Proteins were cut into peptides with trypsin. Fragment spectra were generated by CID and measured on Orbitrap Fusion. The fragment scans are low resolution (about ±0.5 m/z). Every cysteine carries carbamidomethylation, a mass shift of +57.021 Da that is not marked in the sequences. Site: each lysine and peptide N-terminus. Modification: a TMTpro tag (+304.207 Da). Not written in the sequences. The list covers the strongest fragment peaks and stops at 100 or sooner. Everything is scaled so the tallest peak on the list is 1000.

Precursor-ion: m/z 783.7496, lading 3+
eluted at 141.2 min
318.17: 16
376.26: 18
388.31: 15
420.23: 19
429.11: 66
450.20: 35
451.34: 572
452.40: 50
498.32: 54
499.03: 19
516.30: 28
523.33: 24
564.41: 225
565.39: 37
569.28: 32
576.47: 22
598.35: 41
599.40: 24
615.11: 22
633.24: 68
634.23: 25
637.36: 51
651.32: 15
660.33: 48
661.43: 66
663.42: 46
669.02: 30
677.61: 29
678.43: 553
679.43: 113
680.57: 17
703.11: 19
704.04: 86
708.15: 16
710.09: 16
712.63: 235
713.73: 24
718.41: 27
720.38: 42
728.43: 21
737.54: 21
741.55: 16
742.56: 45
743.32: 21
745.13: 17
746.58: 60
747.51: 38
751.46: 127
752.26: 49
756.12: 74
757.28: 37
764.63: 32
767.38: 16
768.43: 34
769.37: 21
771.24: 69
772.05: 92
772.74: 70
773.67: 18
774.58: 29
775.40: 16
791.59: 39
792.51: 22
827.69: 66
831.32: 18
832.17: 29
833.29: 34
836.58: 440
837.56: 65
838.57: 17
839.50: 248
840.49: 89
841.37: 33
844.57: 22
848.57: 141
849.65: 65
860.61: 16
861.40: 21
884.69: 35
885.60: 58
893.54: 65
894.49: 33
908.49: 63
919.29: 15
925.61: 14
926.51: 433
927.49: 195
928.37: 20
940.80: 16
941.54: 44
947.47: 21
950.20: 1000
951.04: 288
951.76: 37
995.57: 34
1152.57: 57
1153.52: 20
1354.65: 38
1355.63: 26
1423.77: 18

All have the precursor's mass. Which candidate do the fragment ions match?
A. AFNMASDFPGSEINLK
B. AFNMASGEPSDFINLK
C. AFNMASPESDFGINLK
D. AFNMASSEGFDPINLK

Answer C: AFNMASPESDFGINLK. Matched b and y fragment ions: 13 for A, 13 for B, 20 for C and 14 for D.

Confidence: 0.99
Peaks accounted for:
ion	m/z
y1	451.34
y2	564.41
y3	678.43
y5	848.57
y10	1423.77
y10(2+)	712.63
y11(2+)	756.12
b1	376.26
b2	523.33
b3	637.36
b4	768.43
b5	839.50
b6	926.51
b8	1152.57
b10	1354.65
b13(2+)	836.58
b14(2+)	893.54
b15(2+)	950.20
y3-NH3	661.43
b6-H2O	908.49
b11(2+) or b4-NH3	751.46
y1 isotope	452.40
y2 isotope	565.39
y3 isotope	679.43
b4 isotope	769.37
b5 isotope	840.49
y5 isotope	849.65
b6 isotope	927.49
b8 isotope	1153.52
b10 isotope	1355.63